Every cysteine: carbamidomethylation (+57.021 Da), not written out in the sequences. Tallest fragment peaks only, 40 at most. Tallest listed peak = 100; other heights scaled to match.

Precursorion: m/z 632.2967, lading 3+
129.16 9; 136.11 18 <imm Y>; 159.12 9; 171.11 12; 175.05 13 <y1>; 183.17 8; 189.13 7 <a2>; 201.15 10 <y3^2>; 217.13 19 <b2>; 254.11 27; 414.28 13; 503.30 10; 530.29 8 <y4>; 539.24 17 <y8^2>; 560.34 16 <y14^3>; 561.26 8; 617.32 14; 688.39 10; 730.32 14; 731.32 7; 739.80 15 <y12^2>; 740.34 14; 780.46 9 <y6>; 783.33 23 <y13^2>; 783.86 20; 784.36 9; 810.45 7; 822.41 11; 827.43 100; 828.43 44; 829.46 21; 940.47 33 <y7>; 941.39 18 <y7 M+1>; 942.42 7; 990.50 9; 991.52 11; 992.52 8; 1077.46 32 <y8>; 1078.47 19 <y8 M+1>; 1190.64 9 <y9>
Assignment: TDLSGACLHCSYELIR
Estimated confidence: firm
Mods: only the fixed ones; Formula: C79H127N23O27S2; Share of listed intensity explained: 40%; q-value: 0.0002; Observed mass: 1893.868 Da

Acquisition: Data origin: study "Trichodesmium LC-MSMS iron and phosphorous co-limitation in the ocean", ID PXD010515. The sample is from Trichodesmium erythraeum IMS101. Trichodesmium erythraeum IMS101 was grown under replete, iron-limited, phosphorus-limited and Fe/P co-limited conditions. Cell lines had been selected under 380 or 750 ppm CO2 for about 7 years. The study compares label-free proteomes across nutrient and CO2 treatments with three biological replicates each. Sample details: strain: IMS101. enzyme=trypsin. For these measurements the instrument was Orbitrap Fusion. Fragment masses are of low resolution, good to about 0.5 m/z.